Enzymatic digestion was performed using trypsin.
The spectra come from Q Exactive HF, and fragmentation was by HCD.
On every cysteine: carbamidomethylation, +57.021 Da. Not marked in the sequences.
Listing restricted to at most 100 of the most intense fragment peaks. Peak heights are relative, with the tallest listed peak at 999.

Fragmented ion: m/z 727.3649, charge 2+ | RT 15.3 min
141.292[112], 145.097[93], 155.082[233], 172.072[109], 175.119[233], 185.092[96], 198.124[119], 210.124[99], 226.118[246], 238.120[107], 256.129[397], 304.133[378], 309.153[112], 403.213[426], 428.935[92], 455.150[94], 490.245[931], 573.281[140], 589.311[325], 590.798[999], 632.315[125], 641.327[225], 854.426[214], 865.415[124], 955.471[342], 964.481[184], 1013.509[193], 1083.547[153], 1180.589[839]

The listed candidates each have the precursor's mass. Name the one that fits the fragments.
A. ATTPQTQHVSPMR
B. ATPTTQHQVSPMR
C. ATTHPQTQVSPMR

Answer A: ATTPQTQHVSPMR. b and y ions matched in the spectrum: 12 for A, 9 for B and 9 for C.

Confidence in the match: almost certain
Interpreted peaks:
ion	m/z
y1	175.119
y3	403.213
y4	490.245
y5	589.311
y7	854.426
y8	955.471
y9	1083.547
y10	1180.589
y10²⁺	590.798
y11²⁺	641.327
b8	865.415
b9	964.481
y11-H2O²⁺	632.315
b2-H2O	155.082
b3-H2O	256.129
a2	145.097
internal-SP	185.092
internal-PQ-CO	198.124
internal-PQ	226.118